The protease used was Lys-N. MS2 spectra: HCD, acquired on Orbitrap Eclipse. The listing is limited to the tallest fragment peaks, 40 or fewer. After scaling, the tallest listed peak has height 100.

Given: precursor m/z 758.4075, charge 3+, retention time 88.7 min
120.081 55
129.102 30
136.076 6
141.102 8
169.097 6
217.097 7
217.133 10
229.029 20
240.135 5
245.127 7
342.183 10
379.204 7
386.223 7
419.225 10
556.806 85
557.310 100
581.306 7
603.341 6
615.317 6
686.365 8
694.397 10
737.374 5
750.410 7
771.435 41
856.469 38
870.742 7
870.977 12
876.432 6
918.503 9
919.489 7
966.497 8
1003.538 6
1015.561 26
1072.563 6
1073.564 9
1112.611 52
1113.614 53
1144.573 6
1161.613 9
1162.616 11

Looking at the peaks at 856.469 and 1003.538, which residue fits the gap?
The residue mass of phenylalanine (F) is 147.068, which matches the gap of 147.069.

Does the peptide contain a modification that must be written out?
Yes, the peptide has carbamidomethylation on C4.

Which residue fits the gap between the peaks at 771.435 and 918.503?
A residue mass of 147.068, that of phenylalanine (F), matches the observed gap of 147.068.

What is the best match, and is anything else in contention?
KINC(cam)VAAVFSAPPFPAAIGSQK 99%

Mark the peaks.
120.081 = imm F; 129.102 = y1-H2O; 141.102 = int AP-CO; 169.097 = int AP; 217.133 = int PF-CO; 240.135 = int PAA; 245.127 = int PF; 342.183 = int PPF; 379.204 = b7++; 386.223 = y8++; 419.225 = y4; 556.806 = y11++; 557.310 = y11++ M+1; 581.306 = b11++; 603.341 = y6; 686.365 = b6; 771.435 = y8; 856.469 = b8; 870.977 = y18-NH3++; 918.503 = y9; 919.489 = b18-NH3++; 1003.538 = b9; 1015.561 = y10; 1072.563 = b10-H2O; 1112.611 = y11; 1113.614 = y11 M+1; 1144.573 = b11-NH3; 1161.613 = b11; 1162.616 = b11 M+1